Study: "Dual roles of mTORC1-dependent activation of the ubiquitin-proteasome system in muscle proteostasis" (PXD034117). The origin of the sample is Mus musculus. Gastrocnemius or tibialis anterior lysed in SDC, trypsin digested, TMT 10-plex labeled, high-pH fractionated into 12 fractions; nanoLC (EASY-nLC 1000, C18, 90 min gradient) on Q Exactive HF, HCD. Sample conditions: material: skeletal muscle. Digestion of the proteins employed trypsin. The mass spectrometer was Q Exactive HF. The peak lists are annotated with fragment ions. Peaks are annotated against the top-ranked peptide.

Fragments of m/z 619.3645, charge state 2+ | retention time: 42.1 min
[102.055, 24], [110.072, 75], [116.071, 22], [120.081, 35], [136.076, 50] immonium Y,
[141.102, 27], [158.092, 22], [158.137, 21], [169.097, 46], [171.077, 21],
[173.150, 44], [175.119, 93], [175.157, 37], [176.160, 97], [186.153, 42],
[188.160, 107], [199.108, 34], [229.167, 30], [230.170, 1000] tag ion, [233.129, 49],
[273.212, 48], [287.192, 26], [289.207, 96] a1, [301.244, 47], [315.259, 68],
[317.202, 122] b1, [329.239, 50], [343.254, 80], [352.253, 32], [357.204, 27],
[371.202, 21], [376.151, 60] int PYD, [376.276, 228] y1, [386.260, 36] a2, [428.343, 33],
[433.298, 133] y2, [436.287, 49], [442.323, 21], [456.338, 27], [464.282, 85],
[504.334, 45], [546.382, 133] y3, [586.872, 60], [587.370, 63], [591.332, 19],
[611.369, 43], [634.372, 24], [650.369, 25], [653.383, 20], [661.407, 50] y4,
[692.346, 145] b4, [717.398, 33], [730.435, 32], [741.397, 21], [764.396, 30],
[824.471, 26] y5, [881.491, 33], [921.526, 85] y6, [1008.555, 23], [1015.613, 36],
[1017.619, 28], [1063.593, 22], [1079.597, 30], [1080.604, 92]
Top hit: [TMT6plex]-SPYDIGK[TMT6plex] (near certain, 99%)
Chemical formula: C51[13C]8H94N10[15N]2O16
Precursor error: +2.0 ppm
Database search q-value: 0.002
Measured neutral mass: 1236.714 Da
Order not shown by the fragments: none